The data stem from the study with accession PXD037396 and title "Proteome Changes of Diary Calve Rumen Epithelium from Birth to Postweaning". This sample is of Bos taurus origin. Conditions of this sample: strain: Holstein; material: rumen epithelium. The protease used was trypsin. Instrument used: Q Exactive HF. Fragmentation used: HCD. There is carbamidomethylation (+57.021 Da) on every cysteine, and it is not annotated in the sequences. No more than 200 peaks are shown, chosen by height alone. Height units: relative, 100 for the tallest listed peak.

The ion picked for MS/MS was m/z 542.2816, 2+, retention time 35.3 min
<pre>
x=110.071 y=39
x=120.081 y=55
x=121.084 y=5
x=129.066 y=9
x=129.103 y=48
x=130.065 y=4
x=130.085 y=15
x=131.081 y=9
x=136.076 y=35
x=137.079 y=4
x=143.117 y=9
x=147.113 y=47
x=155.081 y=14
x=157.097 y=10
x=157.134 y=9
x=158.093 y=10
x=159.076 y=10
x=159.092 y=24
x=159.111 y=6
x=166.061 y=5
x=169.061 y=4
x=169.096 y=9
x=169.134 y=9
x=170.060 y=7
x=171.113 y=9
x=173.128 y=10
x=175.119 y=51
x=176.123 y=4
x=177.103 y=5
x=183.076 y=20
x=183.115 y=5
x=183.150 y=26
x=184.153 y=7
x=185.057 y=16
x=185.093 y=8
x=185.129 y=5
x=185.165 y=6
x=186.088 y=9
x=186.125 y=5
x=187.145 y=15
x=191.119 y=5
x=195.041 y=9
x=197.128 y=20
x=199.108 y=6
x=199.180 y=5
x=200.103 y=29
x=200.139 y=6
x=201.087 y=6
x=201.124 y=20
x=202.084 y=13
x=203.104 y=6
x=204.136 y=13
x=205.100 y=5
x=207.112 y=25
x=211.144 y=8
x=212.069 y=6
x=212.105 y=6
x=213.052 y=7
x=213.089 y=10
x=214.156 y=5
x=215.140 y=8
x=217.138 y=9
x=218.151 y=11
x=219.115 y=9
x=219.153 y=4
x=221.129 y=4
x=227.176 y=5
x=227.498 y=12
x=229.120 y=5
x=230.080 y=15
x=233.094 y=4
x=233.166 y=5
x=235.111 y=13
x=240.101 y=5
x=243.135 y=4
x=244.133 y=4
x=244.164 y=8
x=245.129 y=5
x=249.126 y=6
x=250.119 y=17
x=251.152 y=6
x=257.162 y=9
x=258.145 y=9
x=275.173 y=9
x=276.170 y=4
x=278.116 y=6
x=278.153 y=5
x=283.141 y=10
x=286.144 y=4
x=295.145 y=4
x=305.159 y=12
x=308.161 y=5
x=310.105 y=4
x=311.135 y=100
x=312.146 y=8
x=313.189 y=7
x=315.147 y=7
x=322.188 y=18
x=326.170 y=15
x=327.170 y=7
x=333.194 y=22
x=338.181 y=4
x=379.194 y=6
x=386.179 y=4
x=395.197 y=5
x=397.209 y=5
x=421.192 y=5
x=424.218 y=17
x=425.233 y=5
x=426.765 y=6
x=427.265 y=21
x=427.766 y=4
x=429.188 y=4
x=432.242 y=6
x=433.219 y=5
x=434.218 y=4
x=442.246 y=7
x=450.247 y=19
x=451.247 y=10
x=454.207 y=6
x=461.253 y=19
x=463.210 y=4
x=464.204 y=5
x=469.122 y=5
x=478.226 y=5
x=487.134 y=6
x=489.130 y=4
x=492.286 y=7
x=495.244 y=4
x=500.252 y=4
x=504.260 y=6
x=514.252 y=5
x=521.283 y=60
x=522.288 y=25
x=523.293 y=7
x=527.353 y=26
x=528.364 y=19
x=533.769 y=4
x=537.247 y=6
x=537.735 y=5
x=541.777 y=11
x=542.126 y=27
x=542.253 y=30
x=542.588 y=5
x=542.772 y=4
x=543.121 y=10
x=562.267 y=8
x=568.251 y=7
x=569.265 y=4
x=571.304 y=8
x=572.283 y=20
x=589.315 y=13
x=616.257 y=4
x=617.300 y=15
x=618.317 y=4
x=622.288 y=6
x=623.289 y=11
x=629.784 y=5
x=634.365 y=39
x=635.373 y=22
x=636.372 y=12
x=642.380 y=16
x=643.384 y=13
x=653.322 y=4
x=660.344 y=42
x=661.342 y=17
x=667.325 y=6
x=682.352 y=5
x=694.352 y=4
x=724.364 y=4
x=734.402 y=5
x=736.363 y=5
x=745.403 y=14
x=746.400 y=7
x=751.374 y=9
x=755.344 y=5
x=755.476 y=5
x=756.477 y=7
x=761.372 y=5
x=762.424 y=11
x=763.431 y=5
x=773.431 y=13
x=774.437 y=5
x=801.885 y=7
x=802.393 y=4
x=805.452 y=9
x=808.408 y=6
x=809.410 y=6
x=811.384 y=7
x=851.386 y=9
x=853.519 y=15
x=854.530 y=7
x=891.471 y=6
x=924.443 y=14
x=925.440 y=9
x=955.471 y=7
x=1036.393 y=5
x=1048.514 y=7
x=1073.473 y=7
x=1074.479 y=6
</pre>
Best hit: (-17.03)-QAQLAQWQK (confidence 99%)
Mods: cyclisation to pyroglutamate on the N-terminus
Theoretical neutral mass: 1082.5509 Da
Mass error: -2.1 ppm
Protein match: Cytochrome c oxidase assembly factor 3 homolog, mitochondrial (COA3, Q3T0E3)
Position in protein: 40-48
Species: Bos taurus
Stretches of unproven order: Q1-A2
Fragment annotation:
129.103	y1-H2O
130.085	y1-NH3
147.113	y1
155.081	a2
159.092	immonium W
183.076	b2
257.162	y2-H2O
258.145	y2-NH3
275.173	y2
283.141	a3
311.135	b3
313.189	internal-AQL
424.218	b4
461.253	y3
478.226	b5-NH3
533.769	precursor-NH3²⁺
572.283	y4-NH3
589.315	y4
660.344	y5
661.342	y5 13C
773.431	y6
774.437	y6 13C
809.410	b7